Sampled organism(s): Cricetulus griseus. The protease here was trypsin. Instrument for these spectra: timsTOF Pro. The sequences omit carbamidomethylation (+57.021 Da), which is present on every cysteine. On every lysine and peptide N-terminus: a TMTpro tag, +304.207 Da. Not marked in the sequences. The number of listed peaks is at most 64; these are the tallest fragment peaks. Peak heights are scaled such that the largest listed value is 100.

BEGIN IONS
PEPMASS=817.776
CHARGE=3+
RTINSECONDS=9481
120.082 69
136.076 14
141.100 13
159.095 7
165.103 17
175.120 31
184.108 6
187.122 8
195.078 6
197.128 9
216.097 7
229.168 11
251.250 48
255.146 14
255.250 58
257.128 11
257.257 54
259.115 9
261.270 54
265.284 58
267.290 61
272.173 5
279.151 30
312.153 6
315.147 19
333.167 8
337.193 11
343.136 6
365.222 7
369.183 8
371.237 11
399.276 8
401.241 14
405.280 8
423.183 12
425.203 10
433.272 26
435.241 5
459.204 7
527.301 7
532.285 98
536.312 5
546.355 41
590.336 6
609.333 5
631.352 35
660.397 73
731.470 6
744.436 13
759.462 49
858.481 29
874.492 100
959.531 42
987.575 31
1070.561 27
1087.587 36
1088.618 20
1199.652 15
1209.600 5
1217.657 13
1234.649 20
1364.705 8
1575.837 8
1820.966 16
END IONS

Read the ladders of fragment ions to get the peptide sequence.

Precursor: m/z 817.776; charge: 3+; neutral mass: 2450.306 Da.

Here is the y series, read from the C-terminus and starting from water plus a proton (19.018):
y1 175.120: +156.102 = R
y2 272.173: +97.053 = P
y4 532.285: +260.112 = possibly L/I + M(+15.99), or P + Y
y5 631.352: +99.067 = V
y6 744.436: +113.084 = L/I
y7 858.481: +114.045 = N
y8 959.531: +101.050 = T
y9 1087.587: +128.056 = Q
y10 1234.649: +147.062 = F
From the final y ion to the whole peptide (MH+): 1216.66 = a gap (residues unknown)

b fragments, read from the N-terminus, starting with one proton (1.007):
b? 433.272: +432.265 = possibly Q, or A + G, after taking off the terminal +304.21
b? 546.355: +113.083 = L/I
b? 660.397: +114.042 = N
b? 759.462: +99.065 = V
b? 874.492: +115.030 = D
b? 987.575: +113.083 = L/I
b? 1088.618: +101.043 = T
b? 1217.657: +129.039 = E
b? 1820.966: +603.309 = a gap (residues unknown)

These steps get as far as [432.265 Da]LNVDLTEFQTNLV[260.112 Da]PR, leaving the gaps open. I and L are not distinguished.

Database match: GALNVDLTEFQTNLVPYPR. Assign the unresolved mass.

[TMTpro]-GA weighs 432.266, for the gap of 432.265.
PY weighs 260.116, for the gap of 260.112.
Peptide mass: 2450.313 Da (calculated).

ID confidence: high
Peaks accounted for:
ion	m/z
imm(F)	120.08
imm(Y)	136.08
y1	175.12
internal VP	197.13
internal TN	216.10
y2-NH3	255.15
y2	272.17
a2	405.28
b2	433.27
internal DLTE	459.20
y4	532.29
b3	546.36
y5	631.35
b4	660.40
a5	731.47
y6	744.44
b5	759.46
y7	858.48
b6	874.49
y8	959.53
b7	987.58
y9-NH3	1070.56
y9	1087.59
b8	1088.62
b9-H2O	1199.65
b9	1217.66
y10	1234.65
b12-H2O	1575.84
b14	1820.97